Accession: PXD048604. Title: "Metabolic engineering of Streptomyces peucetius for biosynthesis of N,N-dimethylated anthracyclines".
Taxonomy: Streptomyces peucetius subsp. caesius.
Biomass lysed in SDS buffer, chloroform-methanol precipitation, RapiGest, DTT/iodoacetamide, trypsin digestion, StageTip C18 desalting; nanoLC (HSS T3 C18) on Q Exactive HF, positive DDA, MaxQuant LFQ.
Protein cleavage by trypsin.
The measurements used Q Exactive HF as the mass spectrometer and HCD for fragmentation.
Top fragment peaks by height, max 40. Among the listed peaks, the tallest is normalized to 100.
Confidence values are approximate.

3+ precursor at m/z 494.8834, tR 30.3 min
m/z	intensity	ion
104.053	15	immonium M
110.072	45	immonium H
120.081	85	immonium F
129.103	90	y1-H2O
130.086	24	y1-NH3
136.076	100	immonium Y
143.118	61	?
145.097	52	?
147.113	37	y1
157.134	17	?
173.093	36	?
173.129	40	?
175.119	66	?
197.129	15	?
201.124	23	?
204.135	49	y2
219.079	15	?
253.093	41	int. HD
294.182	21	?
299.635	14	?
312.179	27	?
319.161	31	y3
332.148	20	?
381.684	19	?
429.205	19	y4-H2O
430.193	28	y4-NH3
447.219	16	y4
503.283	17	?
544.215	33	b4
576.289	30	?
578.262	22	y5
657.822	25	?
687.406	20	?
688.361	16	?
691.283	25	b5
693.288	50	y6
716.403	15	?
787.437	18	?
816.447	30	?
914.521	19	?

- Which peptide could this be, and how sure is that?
  YQHDFVDMQDGK (0.99)

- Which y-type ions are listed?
  y1, y2, y3, y4, y5 and y6.